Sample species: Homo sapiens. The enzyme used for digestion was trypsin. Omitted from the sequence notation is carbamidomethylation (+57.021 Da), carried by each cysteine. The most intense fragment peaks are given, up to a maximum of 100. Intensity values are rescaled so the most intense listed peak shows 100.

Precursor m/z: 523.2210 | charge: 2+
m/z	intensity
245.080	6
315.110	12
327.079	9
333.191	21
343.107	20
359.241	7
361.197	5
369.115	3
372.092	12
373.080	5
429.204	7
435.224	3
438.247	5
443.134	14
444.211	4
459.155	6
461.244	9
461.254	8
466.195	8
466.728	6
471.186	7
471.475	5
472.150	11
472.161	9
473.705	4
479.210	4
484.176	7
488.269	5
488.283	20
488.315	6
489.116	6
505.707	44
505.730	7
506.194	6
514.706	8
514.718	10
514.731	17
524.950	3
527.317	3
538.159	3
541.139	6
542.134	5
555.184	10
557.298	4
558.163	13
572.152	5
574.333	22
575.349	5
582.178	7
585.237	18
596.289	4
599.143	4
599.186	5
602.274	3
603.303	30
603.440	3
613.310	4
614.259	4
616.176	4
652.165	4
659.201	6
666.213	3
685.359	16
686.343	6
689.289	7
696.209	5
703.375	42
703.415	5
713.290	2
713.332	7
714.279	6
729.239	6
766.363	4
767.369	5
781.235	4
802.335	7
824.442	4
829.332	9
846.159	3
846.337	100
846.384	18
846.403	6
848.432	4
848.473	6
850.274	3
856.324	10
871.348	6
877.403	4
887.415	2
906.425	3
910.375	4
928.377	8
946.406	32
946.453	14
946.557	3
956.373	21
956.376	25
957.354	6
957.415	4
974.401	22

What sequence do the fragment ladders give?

A precursor at m/z 523.2210 with charge 2+ means a neutral mass of 1044.427 Da.

Starting from water plus a proton (19.018), the y series reads from the C-terminus:
y? 359.241: +340.223 = residues left unassigned
y? 488.283: +129.042 = E
y? 603.303: +115.020 = D
y? 846.337: +243.034 = Y(+79.97)
y? 974.401: +128.064 = Q
Subtract the last y ion from the whole peptide (MH+): 71.03 = A

Reading the b ions from the N-terminus, with a proton (1.007) as the start:
b? 443.134: +442.127 = residues left unassigned
b? 558.163: +115.029 = D

These steps get as far as AQY[Phospho]DE(340.223 Da), leaving the gaps open.

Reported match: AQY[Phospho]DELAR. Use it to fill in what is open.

- LAR: calculated 340.222, observed 340.223
Peptide mass: 1044.428 Da (calculated).

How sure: confident, 99%
Peak identities:
* 846.337 = y6
* 603.303 = y5
* 956.376 = y7-H2O
* 974.401 = y7
* 488.283 = y4
* 443.134 = b3
* 558.163 = b4
* 514.706 = precursor-NH3(2+)
* 359.241 = y3
* 541.139 = b4-NH3